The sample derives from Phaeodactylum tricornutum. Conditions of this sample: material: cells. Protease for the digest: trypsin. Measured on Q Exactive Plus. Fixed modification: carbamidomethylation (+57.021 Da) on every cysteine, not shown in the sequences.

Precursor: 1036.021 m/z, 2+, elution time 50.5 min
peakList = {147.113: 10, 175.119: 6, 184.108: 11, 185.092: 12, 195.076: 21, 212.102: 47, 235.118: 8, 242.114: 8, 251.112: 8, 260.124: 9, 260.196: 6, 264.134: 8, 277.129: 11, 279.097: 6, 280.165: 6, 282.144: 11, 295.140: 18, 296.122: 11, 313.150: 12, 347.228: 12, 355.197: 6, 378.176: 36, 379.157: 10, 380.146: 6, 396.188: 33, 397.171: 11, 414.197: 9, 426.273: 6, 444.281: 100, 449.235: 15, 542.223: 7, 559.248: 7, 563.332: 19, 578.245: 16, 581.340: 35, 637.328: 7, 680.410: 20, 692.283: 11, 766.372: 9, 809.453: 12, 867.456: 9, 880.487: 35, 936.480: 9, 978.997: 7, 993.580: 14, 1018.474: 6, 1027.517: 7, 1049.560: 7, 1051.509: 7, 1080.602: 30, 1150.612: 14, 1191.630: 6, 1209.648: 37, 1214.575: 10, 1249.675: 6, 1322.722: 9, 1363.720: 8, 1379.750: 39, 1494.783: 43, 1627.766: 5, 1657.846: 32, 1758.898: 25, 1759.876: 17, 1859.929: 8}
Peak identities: 147.113 y1+, 260.196 y2+, 347.228 y3+, 444.281 y4+, 581.340 y5+, 680.410 y6+, 809.453 y7+, 880.487 y8+, 993.580 y9+, 1080.602 y10+, 1209.648 y11+, 1322.722 y12+, 1379.750 y13+, 1494.783 y14+, 1657.846 y15+, 1758.898 y16+, 1859.929 y17+, 978.997 y18++, 212.102 b2+, 313.150 b3+, 414.197 b4+, 692.283 b6+, 1627.766 b15+, 426.273 y4-H2O+, 563.332 y5-H2O+, 1191.630 y11-H2O+, 195.076 b2-NH3+, 295.140 b3-H2O+, 296.122 b3-NH3+, 396.188 b4-H2O+, 397.171 b4-NH3+, 559.248 b5-H2O+, 184.108 a2+, 1027.517 p-NH3++, 185.092 int(PS), 235.118 int(HP), 279.097 int(YD), 380.146 int(TYD), 578.245 int(PTTYD)
Top hit: NPTTYDGLESIAEVHPSIK [0.99]
Theoretical neutral mass: 2070.0269 Da
Explained intensity: 75%
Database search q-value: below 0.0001
Protein match: Photosystem II extrinsic protein V (psbV, A0T0C6)
Position in protein: 104-122
Neutral mass: 2070.027 Da